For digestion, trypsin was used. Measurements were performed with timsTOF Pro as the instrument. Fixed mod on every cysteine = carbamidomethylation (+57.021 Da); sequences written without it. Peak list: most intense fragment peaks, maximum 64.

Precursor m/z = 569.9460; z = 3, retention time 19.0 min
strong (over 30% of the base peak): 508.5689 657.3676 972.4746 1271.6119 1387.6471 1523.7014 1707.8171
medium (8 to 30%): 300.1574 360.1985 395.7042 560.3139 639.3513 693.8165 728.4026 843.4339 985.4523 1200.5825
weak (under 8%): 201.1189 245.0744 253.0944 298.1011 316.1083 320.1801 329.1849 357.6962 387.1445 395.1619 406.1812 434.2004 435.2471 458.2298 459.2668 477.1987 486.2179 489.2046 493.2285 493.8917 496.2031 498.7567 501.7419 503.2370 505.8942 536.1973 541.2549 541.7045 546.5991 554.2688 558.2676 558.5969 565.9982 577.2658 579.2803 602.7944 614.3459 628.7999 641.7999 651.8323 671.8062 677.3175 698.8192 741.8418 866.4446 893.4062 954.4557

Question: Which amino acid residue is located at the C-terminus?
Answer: R = arginine.

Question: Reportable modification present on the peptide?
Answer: Nope.

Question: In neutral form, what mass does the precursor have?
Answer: 1706.816 Da, i.e. (m/z − 1.00728) × 3.

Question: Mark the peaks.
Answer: y3 +ACR = 406.1812, y6(2+) +RVE = 395.7042, y8(2+) +PD = 501.7419, y10 +PT = 1200.5825, y11 +A = 1271.6119, y12(2+) +D = 693.8165, y13 +H = 1523.7014, y13(3+) = 508.5689, b12(2+) = 651.8323, y8-NH3 = 985.4523, y8-NH3(2+) = 493.2285, prec = 1707.8171, VEA internal = 300.1574

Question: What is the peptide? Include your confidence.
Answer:
* AIHDAPTPDRVEACR (prob. 99%)